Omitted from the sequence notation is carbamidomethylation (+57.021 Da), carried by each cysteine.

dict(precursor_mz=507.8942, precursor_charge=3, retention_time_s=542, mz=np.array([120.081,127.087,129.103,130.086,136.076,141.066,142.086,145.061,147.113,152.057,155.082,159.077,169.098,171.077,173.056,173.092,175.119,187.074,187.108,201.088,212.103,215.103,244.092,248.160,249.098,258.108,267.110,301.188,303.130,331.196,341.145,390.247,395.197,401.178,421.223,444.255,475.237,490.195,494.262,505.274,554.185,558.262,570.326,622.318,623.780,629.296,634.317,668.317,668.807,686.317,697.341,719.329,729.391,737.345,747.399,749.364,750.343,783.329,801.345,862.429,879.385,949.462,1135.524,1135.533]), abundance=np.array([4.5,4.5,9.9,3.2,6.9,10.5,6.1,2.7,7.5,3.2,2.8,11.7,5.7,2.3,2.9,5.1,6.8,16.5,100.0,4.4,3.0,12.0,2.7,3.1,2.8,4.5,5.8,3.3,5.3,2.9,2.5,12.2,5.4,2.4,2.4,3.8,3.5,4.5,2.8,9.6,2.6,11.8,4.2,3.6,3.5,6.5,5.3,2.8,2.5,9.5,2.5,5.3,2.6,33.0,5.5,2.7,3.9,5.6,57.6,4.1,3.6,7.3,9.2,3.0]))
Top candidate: ADAEGESDLEN[+0.9840]SRK
P(correct): 0.99
Elemental formula: C59H96N18O29
Monoisotopic mass: 1520.6591 Da
Mass error: +1.1 ppm
Matched intensity: 23%
Backbone bonds with an ion: 10 of 13
Organism: Homo sapiens
Peak identities: y1 147.113; y3 390.247; y4 505.274; y5 634.317; y6 747.399; y7 862.429; y8 949.462; y8²⁺ 475.237; y10 1135.524; b2 187.074; b3 258.108; y1-H2O 129.103; y1-NH3 130.086; y6-H2O 729.391; y11-H2O²⁺ 623.780; a2 159.077

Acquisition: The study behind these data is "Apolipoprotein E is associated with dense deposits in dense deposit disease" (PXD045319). Material from Homo sapiens was analysed. Conditions of this sample: material: laser-microdissected glomeruli (FFPE kidney biopsy). Protein cleavage by trypsin.